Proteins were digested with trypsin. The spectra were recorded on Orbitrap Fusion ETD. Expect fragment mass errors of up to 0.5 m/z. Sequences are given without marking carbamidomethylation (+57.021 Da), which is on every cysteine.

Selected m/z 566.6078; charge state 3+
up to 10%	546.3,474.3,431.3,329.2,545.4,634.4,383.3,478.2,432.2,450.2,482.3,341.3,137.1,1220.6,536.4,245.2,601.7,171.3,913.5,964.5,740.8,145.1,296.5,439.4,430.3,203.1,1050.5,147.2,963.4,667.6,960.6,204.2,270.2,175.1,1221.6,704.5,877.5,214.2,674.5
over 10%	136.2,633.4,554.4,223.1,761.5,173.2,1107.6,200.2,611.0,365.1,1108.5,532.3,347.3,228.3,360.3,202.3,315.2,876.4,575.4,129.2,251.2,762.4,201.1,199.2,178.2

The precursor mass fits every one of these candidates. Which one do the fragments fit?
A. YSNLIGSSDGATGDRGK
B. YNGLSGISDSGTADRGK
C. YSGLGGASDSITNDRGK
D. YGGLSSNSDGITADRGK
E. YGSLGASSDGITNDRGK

Choose A, YSNLIGSSDGATGDRGK.

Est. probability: 99%
Peaks accounted for: 147.2 -> y1, 360.3 -> y3, 532.3 -> y5, 633.4 -> y6, 704.5 -> y7, 761.5 -> y8, 876.4 -> y9, 963.4 -> y10, 482.3 -> y10 2+, 1050.5 -> y11, 1107.6 -> y12, 554.4 -> y12 2+, 1220.6 -> y13, 611.0 -> y13 2+, 667.6 -> y14 2+, 251.2 -> b2, 365.1 -> b3, 478.2 -> b4, 129.2 -> y1-H2O, 545.4 -> y12-H2O 2+, 223.1 -> a2, 136.2 -> immonium Y, 634.4 -> y6 isotope, 762.4 -> y8 isotope, 877.5 -> y9 isotope, 1108.5 -> y12 isotope, 1221.6 -> y13 isotope